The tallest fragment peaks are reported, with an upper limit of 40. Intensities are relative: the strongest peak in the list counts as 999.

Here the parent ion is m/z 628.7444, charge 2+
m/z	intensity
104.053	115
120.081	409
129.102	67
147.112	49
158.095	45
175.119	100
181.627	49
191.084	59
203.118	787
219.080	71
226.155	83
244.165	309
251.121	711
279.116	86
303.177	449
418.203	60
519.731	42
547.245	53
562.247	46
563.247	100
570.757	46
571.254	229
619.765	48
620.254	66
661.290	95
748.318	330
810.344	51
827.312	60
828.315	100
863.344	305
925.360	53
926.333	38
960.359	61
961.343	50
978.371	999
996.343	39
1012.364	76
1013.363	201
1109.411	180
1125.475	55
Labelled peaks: 104.053 = Imm-M | 120.081 = Imm-F | 158.095 = y1-NH3 | 175.119 = y1 | 251.121 = a2 | 279.116 = b2 | 303.177 = y2 | 418.203 = y3 | 547.245 = y4 | 661.290 = y5 | 748.318 = y6 | 863.344 = y7 | 960.359 = y8-H2O | 961.343 = y8-NH3 | 978.371 = y8 | 1109.411 = y9
Match: FMDDSNEDQR
Estimated probability: 0.99
Other candidates: none
Error: -2.6 ppm
Matched intensity: 60%
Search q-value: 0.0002
Specificity: one end was not made by the enzyme
Order not shown by the fragments: none

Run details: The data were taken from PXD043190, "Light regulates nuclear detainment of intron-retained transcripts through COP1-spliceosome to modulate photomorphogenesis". Origin (species): Arabidopsis thaliana. The sample: genotype: DCS2 overexpression (YFP tag); treatment: immunoprecipitation bait DCS2 (YFP tag). Proteins were proteolysed with trypsin. Fragment spectra were generated by HCD and measured on Orbitrap Fusion.